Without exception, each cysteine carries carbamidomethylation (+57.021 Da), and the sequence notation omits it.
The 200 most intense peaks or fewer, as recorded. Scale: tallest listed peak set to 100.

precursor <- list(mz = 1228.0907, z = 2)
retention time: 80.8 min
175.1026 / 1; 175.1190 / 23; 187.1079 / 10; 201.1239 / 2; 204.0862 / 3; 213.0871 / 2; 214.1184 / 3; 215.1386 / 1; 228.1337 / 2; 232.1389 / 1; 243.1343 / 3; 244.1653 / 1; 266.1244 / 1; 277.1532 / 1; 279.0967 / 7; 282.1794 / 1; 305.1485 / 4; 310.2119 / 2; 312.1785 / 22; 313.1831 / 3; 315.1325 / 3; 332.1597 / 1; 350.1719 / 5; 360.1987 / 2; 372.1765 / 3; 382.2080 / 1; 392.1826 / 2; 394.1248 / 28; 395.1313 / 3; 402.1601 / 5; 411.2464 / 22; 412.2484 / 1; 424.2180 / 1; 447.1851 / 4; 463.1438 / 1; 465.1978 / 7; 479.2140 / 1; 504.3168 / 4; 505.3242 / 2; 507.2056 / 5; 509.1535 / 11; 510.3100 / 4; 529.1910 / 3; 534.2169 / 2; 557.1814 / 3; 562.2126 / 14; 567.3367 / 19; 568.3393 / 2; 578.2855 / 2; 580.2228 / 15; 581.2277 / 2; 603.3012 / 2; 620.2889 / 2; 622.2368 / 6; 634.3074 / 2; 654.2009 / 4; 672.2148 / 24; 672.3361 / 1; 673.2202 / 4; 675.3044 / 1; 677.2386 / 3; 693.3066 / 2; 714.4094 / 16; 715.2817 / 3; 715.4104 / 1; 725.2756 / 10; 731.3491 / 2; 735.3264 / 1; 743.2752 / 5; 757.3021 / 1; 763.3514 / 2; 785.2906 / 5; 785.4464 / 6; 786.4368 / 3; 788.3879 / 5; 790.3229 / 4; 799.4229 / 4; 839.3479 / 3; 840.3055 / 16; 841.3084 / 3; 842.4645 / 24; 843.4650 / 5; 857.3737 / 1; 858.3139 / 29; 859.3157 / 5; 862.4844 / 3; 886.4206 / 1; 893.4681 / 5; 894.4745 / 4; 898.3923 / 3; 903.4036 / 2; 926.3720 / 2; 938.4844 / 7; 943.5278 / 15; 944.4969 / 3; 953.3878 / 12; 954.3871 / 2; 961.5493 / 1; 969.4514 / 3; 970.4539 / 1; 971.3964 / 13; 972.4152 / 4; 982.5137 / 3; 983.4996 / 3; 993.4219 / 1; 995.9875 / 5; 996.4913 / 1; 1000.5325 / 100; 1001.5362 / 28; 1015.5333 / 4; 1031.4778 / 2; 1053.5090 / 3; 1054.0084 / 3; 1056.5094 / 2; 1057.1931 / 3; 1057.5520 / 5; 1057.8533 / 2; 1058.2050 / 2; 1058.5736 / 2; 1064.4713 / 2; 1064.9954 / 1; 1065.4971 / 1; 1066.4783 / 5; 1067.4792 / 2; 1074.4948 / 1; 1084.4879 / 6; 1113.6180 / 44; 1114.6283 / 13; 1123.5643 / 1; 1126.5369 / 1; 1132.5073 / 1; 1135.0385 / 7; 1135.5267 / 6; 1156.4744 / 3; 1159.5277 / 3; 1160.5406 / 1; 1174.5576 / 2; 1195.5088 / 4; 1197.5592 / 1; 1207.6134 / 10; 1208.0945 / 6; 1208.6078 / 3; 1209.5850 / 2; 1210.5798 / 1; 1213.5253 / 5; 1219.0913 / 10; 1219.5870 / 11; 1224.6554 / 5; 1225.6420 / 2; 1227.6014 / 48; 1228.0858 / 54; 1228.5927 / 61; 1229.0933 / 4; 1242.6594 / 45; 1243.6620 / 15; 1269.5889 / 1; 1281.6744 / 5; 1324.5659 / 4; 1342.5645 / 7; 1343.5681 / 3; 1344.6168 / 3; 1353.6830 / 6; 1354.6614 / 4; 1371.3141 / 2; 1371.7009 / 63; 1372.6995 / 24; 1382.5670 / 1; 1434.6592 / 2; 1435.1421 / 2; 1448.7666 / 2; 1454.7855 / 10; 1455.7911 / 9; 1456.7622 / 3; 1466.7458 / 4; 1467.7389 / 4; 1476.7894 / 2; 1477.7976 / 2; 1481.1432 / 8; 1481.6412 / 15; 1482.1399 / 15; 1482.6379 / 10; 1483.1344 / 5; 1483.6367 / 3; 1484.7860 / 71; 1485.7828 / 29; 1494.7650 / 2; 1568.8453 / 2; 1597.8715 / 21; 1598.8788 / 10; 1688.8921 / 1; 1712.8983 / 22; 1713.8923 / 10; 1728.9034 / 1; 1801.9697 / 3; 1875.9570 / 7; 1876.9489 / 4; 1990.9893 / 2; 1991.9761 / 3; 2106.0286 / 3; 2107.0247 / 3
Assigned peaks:
y1 +R 175.1190
y2 +H 312.1785
y3 +V 411.2464
y4 +V 510.3100
y5 +G 567.3367
y6 +F 714.4094
y7 +A 785.4464
y8 +G 842.4645
y10 +GT 1000.5325
y11 +I 1113.6180
y12 +E 1242.6594
y13 +E 1371.7009
y14 +L 1484.7860
y15 +I 1597.8715
y16 +D 1712.8983
y17 +Y 1875.9570
y17^2 938.4844
y18 +D 1990.9893
y18^2 995.9875
y19 +D 2106.0286
y19^2 1053.5090
y20^2 +Y 1135.0385
b2 +SV 187.1079
b3 +Y 350.1719
b4 +D 465.1978
b5 +D 580.2228
b7 +YD 858.3139
b8 +I 971.3964
b9 +L 1084.4879
b10 +E 1213.5253
b11 +E 1342.5645
y10-H2O 982.5137
y10-NH3 983.4996
y12-H2O 1224.6554
y12-NH3 1225.6420
y13-H2O 1353.6830
y13-NH3 1354.6614
y20-NH3^2 1126.5369
b3-H2O 332.1597
b4-H2O 447.1851
b5-H2O 562.2126
b6-H2O 725.2756
b7-H2O 840.3055
b8-H2O 953.3878
b9-H2O 1066.4783
b10-H2O 1195.5088
b11-H2O 1324.5659
precursor-H2O^2 1219.0913
precursor^2 1228.0858
internal LE-CO 215.1386
internal LE 243.1343
internal YD 279.0967
internal LEE 372.1765
internal YDI 392.1826
internal YDD 394.1248
internal DYDI 507.2056
internal DDYD 509.1535
y2+i 313.1831
internal YDD+i 395.1313
y3+i 412.2484
y5+i 568.3393
b5+i 581.2277
y6+i 715.4104
b7-H2O+i 841.3084
y8+i 843.4650
b7+i 859.3157
b8-H2O+i 954.3871
y18^2+i 996.4913
y10+i 1001.5362
y19^2+i 1054.0084
b9-H2O+i 1067.4792
y11+i 1114.6283
precursor-H2O^2+i 1219.5870
precursor^2+i 1228.5927
precursor^2+2i 1229.0933
y12+i 1243.6620
b11+i 1343.5681
y13+i 1372.6995
y14+i 1485.7828
y15+i 1598.8788
y16+i 1713.8923
y17+i 1876.9489
y18+i 1991.9761
y19+i 2107.0247
Proposed sequence: SVYDDYDILEEIGTGAFGVVHR
Chance of being right: 99%
Monoisotopic mass: 2454.1703 Da
Error: -1.4 ppm
Bonds covered: 19 of 21
Taxon: Psylliodes chrysocephalus
Precursor neutral mass: 2454.167 Da
Residues whose order the peaks leave open: S1-V2, G13-T14

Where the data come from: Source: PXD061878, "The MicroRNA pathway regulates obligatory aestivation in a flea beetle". The sample was taken from Psylliodes chrysocephalus. Enzyme: trypsin. Run on Q Exactive, fragmented with HCD.